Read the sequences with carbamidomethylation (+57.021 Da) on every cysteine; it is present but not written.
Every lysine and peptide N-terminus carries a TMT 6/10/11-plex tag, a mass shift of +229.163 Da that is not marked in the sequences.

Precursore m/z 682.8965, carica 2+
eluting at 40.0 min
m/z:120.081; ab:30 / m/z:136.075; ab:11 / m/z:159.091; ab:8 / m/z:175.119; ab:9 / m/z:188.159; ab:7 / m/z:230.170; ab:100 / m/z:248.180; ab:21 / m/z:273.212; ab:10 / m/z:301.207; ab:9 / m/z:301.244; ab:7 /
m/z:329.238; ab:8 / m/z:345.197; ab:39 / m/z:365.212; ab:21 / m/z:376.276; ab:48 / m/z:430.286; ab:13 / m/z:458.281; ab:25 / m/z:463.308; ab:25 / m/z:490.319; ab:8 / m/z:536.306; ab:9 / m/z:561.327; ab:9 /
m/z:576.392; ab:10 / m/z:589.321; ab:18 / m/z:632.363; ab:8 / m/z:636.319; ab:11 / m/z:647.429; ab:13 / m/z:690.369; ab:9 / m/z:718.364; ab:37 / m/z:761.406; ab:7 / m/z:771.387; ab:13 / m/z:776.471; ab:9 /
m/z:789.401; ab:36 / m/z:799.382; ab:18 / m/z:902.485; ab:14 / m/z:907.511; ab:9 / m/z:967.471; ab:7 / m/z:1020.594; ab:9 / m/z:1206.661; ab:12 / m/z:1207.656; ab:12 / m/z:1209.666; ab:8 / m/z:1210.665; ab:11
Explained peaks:
230.170: whole tag
376.276: y1
345.197: b1
718.364: b4
789.401: b5
463.308: y2
458.281: b2
589.321: b3
902.485: b6
771.387: b5-H2O
430.286: a2
647.429: y4
576.392: y3
561.327: a3
776.471: y5
690.369: a4
1020.594: y7
907.511: y6
761.406: a5
Ranking: {"DLMEAISK": 0.99}
PTMs: only the fixed ones
Molecular formula: C54[13C]8H107N11[15N]2O18S
Monoisotopic mass: 1363.7787 Da
Mass error: -0.2 ppm
Matched intensity: 64%
Backbone bonds with an ion: 7 of 7
Taxon: Rattus norvegicus

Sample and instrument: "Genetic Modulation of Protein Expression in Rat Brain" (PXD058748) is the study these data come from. Taxon: Rattus norvegicus. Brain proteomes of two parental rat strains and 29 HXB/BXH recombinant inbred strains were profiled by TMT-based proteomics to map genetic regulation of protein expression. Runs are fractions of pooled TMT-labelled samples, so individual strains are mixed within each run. Sample conditions: material: whole brain. Protease for the digest: trypsin. The spectra come from Orbitrap Fusion, and fragmentation was by HCD.